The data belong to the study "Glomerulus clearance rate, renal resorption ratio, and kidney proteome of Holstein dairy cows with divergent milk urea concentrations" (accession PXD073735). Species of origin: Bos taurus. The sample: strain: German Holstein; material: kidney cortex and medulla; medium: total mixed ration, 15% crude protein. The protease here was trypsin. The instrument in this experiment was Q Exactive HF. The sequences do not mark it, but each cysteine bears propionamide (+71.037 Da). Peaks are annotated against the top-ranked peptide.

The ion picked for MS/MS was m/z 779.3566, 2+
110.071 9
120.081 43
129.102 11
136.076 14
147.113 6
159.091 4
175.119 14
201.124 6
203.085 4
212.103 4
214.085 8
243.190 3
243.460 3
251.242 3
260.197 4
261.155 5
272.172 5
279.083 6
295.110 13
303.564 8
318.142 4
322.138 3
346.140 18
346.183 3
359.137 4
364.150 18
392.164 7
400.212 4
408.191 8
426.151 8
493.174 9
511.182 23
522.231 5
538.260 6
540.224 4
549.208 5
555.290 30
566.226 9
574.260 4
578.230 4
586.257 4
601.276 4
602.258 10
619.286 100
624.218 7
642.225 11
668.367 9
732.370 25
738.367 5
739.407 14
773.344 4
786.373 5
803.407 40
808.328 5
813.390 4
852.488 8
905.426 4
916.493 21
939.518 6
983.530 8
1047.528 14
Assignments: {"y1": 147.113, "y2": 261.155, "y3": 408.191, "y4": 522.231, "y5": 619.286, "y6": 732.370, "y7": 803.407, "y8": 916.493, "y9": 1047.528, "b3": 364.150, "b4": 511.182, "b5": 642.225, "y1-H2O": 129.102, "y5-CH4SO": 555.290, "y5-NH3": 602.258, "y7-CH4SO": 739.407, "y7-NH3": 786.373, "y8-CH4SO": 852.488, "y9-CH4SO": 983.530, "b3-H2O": 346.140, "b4-H2O": 493.174, "b5-CH4SO": 578.230, "b5-H2O": 624.218, "b7-H2O": 808.328, "internal-PN": 212.103, "internal-M[Oxidation]M": 279.083, "internal-FM[Oxidation]": 295.110, "internal-PNM[Oxidation]": 359.137, "internal-M[Oxidation]MI": 392.164, "internal-FM[Oxidation]M": 426.151, "imm(F)": 120.081}
Leading candidate: DTFM[Oxidation]MIALPNM[Oxidation]NK
Certainty: 0.99
Mods: oxidation on M4 and oxidation on M11 | Precursor error: -3.2 ppm | Backbone bonds with an ion: 10 of 12 | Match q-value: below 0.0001 | Protein: Kynurenine 3-monooxygenase (KMO, A0A3Q1M294) | Residues: 219-231 | Protein's organism: Bos taurus